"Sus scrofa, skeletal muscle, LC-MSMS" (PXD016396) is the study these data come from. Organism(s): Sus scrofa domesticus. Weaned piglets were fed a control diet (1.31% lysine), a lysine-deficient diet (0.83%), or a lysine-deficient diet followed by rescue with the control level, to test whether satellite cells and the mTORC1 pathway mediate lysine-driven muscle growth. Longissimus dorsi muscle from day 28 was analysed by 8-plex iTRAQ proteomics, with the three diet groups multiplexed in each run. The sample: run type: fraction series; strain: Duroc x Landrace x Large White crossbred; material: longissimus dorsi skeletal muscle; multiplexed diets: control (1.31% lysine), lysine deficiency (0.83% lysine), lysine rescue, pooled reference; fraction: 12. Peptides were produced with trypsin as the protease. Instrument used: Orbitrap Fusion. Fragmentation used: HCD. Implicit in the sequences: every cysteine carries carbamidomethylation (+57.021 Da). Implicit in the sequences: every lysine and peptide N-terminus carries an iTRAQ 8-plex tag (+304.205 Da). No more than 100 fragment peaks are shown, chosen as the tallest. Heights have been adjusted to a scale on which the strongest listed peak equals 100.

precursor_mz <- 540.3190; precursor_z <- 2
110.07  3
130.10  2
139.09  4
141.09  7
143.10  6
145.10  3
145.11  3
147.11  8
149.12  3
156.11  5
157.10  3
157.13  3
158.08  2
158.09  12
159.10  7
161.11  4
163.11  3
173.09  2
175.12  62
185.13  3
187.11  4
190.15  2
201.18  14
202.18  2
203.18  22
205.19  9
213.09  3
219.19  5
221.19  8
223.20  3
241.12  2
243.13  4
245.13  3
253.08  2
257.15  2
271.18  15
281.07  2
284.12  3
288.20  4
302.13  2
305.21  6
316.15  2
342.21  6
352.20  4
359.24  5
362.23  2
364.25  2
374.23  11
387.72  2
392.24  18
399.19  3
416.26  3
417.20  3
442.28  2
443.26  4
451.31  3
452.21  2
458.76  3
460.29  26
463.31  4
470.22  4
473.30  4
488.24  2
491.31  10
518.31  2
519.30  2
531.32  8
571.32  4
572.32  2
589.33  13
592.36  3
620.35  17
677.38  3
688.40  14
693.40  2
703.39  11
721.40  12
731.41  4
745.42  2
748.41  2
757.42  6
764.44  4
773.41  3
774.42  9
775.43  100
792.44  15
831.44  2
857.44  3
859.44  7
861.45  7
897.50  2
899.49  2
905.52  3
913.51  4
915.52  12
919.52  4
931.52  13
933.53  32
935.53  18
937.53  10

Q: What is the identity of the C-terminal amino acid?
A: The residue is arginine (R).

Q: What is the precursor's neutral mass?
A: 1078.623 Da, obtained as 2 × (m/z − 1.00728).

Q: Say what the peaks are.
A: 158.09 (y(1)-NH3), 175.12 (y(1)), 271.18 (y(2)-NH3), 284.12 (internal ETA-H2O), 288.20 (y(2)), 302.13 (internal ETA), 342.21 (y(3)-NH3), 359.24 (y(3)), 364.25 (a(1)), 392.24 (b(1)), 442.28 (y(4)-H2O), 443.26 (y(4)-NH3), 460.29 (y(4)), 463.31 (a(2)), 473.30 (b(2)-H2O), 491.31 (b(2)), 531.32 (parent-H2O++), 571.32 (y(5)-H2O), 589.33 (y(5)), 592.36 (a(3)), 620.35 (b(3)), 688.40 (y(6)), 703.39 (b(4)-H2O), 721.40 (b(4)), 764.44 (a(5)), 774.42 (b(5)-H2O), 792.44 (b(5)), 905.52 (b(6))

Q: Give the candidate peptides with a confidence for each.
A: SVETALR
Probability: 99%
Runners-up: n/a

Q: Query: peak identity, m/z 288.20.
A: m/z 288.20 is assigned as y(2), that is, the last 2 residues (LR), charge 1+.

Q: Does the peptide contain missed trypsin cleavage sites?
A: Missed cleavages: none.

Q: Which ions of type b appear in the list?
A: b1, b2, b3, b4, b5 and b6.